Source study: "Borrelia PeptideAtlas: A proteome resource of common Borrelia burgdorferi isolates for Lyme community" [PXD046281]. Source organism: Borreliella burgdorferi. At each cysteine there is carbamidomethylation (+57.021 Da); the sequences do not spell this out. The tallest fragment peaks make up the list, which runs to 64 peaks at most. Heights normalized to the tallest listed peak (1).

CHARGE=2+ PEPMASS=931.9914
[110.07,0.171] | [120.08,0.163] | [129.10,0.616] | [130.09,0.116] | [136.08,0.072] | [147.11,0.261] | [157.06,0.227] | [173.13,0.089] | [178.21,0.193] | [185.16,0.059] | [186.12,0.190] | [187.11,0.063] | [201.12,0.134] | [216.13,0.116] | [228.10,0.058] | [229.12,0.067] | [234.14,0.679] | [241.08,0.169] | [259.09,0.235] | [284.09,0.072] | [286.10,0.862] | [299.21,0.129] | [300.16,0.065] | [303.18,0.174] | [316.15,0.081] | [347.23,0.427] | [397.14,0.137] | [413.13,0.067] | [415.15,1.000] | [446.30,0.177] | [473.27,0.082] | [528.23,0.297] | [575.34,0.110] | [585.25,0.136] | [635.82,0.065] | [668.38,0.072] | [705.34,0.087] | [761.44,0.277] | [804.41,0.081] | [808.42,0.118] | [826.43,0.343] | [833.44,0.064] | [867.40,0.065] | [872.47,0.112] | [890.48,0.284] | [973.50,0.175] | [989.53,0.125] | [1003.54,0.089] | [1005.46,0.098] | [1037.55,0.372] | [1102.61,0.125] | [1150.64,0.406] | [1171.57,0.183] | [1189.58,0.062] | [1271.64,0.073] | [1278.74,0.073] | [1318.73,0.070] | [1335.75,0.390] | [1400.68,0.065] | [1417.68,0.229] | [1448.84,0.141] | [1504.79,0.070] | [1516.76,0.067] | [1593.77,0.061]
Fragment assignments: no ion series assigned
Possible sequences: none found
Measured neutral mass: 1861.968 Da